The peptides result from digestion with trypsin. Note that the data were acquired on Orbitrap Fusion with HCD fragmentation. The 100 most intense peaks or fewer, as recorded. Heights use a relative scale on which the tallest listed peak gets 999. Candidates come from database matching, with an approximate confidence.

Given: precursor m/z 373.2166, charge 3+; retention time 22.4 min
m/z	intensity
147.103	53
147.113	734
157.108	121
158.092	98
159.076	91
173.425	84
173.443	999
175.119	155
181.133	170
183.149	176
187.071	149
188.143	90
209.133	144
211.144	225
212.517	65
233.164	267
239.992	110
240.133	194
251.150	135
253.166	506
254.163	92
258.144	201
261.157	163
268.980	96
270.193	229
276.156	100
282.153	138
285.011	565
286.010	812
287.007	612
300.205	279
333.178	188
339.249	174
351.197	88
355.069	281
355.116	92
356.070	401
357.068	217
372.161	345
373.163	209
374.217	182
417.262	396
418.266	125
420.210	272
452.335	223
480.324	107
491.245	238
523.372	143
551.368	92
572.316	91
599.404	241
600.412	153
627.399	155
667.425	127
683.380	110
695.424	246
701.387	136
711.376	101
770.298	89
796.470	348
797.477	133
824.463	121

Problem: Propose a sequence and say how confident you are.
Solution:
1. FLRPLASGEK 0.99

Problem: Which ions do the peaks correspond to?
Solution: 147.113 y1 | 417.262 b3 | 420.210 y4 | 233.164 a2 | 599.404 a5 | 491.245 y5 | 258.144 y2-H2O | 333.178 y3 | 261.157 b2 | 627.399 b5 | 600.412 a5 isotope | 209.133 b3 2+ | 701.387 y7 | 418.266 b3 isotope | 683.380 y7-H2O | 276.156 y2 | 351.197 y7 2+